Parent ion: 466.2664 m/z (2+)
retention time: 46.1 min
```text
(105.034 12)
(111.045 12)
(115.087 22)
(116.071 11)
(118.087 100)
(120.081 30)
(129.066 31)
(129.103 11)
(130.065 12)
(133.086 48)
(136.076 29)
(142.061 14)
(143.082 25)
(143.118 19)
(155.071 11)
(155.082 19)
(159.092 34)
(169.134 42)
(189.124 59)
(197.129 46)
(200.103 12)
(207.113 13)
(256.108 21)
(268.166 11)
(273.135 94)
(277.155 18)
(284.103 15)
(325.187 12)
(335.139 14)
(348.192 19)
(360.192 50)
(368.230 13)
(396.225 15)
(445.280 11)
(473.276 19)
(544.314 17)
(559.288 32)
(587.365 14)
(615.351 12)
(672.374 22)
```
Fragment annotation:
| m/z | ion |
|---|---|
| 118.087 | y1 |
| 189.124 | y2 |
| 473.276 | y6 |
| 544.314 | y7 |
| 672.374 | b8 |
Putative peptide: KSATAAAAAAV [99%]
PTMs: none; Molecular formula: C39H70N12O14; Monoisotopic mass: 930.5134 Da; Precursor mass error: +5.1 ppm; Explained intensity: 21%; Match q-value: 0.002; Protein match: Poly [ADP-ribose] polymerase (A0A1I8JBI9); Protein's organism: Macrostomum lignano; Observed mass: 930.518 Da; Order taken from the database: K1-T4

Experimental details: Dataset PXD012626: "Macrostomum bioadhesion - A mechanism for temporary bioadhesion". The material is from Macrostomum lignano. Experimental condition: strain: DV1; material: tail tissue; extract: deglycosylated. Proteins were proteolysed with Lys-N. Note that the data were acquired on Q Exactive with HCD fragmentation.